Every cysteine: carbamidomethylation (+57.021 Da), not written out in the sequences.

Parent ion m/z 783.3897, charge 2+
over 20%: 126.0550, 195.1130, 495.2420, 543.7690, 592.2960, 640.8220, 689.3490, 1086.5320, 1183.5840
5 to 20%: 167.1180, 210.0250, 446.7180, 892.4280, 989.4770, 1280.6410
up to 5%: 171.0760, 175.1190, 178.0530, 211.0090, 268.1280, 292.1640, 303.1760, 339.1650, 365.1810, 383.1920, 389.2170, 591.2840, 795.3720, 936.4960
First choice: STPPPPPPGFSSNQR
Confidence: 0.99
Modifications: none | Intensity explained: 93% | Bond coverage: 10 of 14 | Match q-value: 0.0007 | Observed mass: 1564.765 Da
Interpreted peaks: 167.1180 int(PP-CO), 171.0760 b2-H2O, 175.1190 y1, 195.1130 int(PP), 268.1280 b3-H2O, 292.1640 int(PPP), 303.1760 y2, 365.1810 b4-H2O, 383.1920 b4, 389.2170 int(PPPP), 446.7180 y8²⁺, 495.2420 y9²⁺, 543.7690 y10²⁺, 591.2840 y5, 592.2960 y11²⁺, 640.8220 y12²⁺, 689.3490 y13²⁺, 795.3720 y7, 892.4280 y8, 989.4770 y9, 1086.5320 y10, 1183.5840 y11, 1280.6410 y12

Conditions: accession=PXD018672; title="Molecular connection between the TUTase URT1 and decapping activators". organism=Arabidopsis thaliana. Digestion of the proteins employed trypsin.